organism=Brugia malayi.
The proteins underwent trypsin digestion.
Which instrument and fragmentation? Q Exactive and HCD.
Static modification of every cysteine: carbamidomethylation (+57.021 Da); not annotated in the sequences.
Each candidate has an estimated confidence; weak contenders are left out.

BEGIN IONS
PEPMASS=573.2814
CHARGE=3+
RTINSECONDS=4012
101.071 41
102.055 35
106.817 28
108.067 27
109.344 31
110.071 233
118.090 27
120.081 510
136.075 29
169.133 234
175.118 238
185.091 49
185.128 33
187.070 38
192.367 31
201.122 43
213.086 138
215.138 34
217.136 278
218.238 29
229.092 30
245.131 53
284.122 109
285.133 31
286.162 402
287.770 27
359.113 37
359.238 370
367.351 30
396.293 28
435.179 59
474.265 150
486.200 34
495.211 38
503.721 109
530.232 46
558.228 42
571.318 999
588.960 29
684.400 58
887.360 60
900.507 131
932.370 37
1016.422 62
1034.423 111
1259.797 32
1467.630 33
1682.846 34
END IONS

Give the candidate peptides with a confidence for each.
SGEFHQNSFIPDAIR [firm, 99%]

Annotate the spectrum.
571.318: y5
120.081: immonium F
286.162: y5²⁺
359.238: y3
175.118: y1
110.071: immonium H
474.265: y4
213.086: internal PD
1034.423: b9
284.122: internal PDA
1016.422: b9-H2O
887.360: b8
435.179: b8-H2O²⁺
684.400: y6
185.091: internal PD-CO
530.232: a5
558.228: b5
101.071: immonium Q
187.070: internal GE
102.055: immonium E
185.128: internal AI
285.133: internal FH